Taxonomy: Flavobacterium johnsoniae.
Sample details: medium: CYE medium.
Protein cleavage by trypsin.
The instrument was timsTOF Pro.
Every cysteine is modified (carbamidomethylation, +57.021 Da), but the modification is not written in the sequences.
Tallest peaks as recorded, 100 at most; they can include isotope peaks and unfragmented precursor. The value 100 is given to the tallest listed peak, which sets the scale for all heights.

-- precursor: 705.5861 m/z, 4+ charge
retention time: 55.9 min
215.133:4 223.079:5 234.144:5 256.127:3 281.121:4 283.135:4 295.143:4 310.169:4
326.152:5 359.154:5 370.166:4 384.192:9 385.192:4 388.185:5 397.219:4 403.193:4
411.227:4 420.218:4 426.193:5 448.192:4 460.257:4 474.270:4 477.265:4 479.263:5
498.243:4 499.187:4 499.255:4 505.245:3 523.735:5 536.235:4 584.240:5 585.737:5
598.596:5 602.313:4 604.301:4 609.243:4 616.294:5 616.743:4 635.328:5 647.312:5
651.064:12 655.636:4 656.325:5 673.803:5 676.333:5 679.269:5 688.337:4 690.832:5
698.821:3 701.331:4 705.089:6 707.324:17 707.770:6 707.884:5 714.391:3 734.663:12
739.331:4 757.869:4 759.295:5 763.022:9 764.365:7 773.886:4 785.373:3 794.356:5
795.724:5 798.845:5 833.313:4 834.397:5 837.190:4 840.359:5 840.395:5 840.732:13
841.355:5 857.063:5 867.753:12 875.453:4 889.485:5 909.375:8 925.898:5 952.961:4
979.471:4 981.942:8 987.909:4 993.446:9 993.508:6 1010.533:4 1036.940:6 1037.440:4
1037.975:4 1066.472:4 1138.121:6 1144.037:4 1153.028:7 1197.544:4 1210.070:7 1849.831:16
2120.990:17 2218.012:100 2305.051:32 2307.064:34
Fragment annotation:
mz,ion
234.144,y2+
477.265,y4+
707.324,y6+
794.356,y7+
536.235,y9++
739.331,y12++
840.359,y14++
1849.831,y16+
981.942,y17++
2120.990,y19+
2218.012,y20+
2305.051,y21+
1153.028,y21++
840.395,y23+++
602.313,b6+
609.243,y10-NH3++
1144.037,y21-H2O++
283.135,b3-H2O+
384.192,b4-H2O+
1010.533,b11-NH3+
701.331,prec-NH3++++
256.127,internal-PGT
359.154,internal-DKD
385.192,b4-H2O+ isotope
840.732,y23+++ isotope
Leading candidate: NSVTLSPGTLGLSDKDYYNSDDKDSK
Posterior probability: 99%
Runners-up: -
Taxon: Flavobacterium johnsoniae
Order not shown by the fragments: N1-V3, T4-L5, G8-T9, G11-L12, S13-D14, K15-Y17, Y18-N19, K23-D24, S25-K26